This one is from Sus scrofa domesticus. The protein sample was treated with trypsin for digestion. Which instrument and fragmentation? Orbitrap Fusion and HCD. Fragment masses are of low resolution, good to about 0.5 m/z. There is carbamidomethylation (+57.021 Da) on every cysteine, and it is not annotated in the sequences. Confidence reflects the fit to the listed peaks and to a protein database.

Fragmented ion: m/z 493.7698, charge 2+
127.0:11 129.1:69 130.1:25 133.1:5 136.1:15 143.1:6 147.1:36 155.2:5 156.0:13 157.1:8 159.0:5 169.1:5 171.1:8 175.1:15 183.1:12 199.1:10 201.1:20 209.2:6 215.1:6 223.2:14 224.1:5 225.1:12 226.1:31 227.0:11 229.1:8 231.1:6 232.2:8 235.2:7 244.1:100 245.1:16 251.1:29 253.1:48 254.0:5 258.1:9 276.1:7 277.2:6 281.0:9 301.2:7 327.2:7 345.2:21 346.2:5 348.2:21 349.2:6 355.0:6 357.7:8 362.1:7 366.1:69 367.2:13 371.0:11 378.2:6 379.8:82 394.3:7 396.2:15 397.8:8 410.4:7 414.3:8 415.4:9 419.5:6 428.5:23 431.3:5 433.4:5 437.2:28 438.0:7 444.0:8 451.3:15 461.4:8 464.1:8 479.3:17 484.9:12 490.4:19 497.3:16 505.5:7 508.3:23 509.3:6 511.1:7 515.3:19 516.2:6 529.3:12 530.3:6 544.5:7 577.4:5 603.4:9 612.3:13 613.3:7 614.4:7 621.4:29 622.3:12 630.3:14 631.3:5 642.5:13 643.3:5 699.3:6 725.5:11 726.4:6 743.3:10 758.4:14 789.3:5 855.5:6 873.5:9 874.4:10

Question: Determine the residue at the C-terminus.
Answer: K = lysine.

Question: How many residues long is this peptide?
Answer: It contains 8 residues.

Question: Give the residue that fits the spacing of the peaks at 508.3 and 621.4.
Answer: The residue matching the gap of 113.1 is leucine or isoleucine (L/I), residue mass 113.1.

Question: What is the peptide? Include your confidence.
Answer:
1. IDHLYTPK [very high, 99%]

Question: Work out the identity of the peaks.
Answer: 129.1 = y1-H2O+ | 136.1 = Y immonium | 147.1 = y1+ | 201.1 = a2+ | 226.1 = y2-H2O+ | 229.1 = b2+ | 244.1 = y2+ | 327.2 = y3-H2O+ | 345.2 = y3+ | 348.2 = b3-H2O+ | 366.1 = b3+ | 367.2 = b3+ M+1 | 379.8 = y6++ | 451.3 = a4+ | 461.4 = b4-H2O+ | 479.3 = b4+ | 484.9 = precursor-H2O++ | 508.3 = y4+ | 509.3 = y4+ M+1 | 603.4 = y5-H2O+ | 621.4 = y5+ | 622.3 = y5+ M+1 | 642.5 = b5+ | 643.3 = b5+ M+1 | 743.3 = b6+ | 758.4 = y6+ | 855.5 = y7-H2O+ | 873.5 = y7+

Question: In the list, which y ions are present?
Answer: y1, y2, y3, y4, y5, y6 and y7.

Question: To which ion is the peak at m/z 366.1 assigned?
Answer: It is b3+ at m/z 366.1: the first 3 residues (IDH), charge 1+.

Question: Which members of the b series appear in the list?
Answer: b2, b3, b4, b5 and b6.

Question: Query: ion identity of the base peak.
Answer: m/z 244.1 is labelled y2+, which refers to the last 2 residues (PK), charge 1+.